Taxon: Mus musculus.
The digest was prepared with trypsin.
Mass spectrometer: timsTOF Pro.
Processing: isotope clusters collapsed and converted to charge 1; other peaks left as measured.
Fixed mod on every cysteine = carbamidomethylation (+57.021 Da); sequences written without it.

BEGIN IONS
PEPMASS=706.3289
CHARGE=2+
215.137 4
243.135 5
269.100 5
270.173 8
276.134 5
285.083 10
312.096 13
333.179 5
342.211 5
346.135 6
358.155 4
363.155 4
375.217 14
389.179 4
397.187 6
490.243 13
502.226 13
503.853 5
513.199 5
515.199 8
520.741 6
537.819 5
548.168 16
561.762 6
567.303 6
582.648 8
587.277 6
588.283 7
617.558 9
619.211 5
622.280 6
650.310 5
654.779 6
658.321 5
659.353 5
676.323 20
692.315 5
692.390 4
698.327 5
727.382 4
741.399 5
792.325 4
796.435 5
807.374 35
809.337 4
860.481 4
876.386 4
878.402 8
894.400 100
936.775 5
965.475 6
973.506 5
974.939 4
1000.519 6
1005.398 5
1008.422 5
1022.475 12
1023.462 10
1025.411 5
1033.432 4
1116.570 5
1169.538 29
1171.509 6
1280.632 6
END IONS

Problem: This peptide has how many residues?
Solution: Residues: 11.

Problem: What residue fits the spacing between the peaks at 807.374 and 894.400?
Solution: Gap: 87.026 | Match: serine (S) | Residue mass: 87.032

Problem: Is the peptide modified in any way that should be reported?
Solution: No modification to report.

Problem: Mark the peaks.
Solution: a2 at 215.137; b2 at 243.135; internal-FQ at 276.134; y3 at 375.217; y4 at 490.243; b5-H2O at 587.277; y5-H2O at 658.321; y5 at 676.323; y6 at 807.374; y7-H2O at 876.386; y7 at 894.400; y8 at 1022.475; y9 at 1169.538

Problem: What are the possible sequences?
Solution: LEFQSMWDDLK
Assignment confidence: high, 99%

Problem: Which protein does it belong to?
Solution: Dynein regulatory complex subunit 2 (Ccdc65, Q8VHI7), residues 194 to 204.